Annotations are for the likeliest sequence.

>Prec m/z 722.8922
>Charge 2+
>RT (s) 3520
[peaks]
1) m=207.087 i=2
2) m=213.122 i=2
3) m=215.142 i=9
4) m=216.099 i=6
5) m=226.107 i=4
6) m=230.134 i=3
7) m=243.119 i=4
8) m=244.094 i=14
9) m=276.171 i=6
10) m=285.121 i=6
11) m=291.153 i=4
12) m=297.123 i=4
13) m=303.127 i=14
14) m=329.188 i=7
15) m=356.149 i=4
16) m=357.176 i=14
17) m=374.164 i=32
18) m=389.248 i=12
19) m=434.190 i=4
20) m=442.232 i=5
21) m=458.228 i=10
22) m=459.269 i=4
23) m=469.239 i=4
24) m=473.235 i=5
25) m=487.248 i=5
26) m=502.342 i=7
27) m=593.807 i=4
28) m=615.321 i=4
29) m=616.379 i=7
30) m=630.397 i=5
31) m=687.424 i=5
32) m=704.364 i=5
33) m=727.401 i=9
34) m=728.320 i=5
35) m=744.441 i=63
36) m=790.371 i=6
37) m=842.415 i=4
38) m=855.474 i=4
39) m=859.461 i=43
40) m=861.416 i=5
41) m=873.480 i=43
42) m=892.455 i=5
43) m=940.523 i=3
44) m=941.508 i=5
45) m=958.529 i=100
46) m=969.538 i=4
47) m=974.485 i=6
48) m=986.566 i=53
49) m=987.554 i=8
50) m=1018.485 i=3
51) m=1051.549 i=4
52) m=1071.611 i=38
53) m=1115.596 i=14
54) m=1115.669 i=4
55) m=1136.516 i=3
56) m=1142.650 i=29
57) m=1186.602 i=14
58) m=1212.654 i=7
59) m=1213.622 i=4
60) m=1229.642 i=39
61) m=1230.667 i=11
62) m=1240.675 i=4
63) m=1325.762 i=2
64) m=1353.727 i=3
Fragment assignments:
m/z 958.529: y9
m/z 744.441: y7
m/z 859.461: y8
m/z 1071.611: y10
m/z 374.164: b4
m/z 1142.650: y11
m/z 357.176: internal DGAL
m/z 303.127: b3
m/z 244.094: internal DGA
m/z 389.248: y3
m/z 727.401: y7-17
m/z 616.379: y5
m/z 216.099: internal SQ
m/z 285.121: b3-18
m/z 687.424: y6
m/z 487.248: b5
m/z 941.508: y9-17
m/z 469.239: b5-18
m/z 940.523: y9-18
Peptide: SSQAIVDGALNTLR 0.98
Mods: none
Calculated monoisotopic mass: 1443.7682 Da
Precursor error: +1.2 ppm
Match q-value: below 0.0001
Measured neutral mass: 1443.770 Da
Order not shown by the fragments: S1-Q3, L10-N11, T12-R14

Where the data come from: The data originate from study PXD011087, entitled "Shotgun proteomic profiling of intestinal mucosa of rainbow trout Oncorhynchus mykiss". The sample was obtained from Oncorhynchus mykiss. Sample conditions: material: posterior intestinal mucosa; treatment: Yersinia ruckeri biotype 2 (A7959-11) bath exposure; time: 3 days post exposure; extract: FASP tryptic digest. Protease: trypsin. The mass spectrometer was TripleTOF 5600.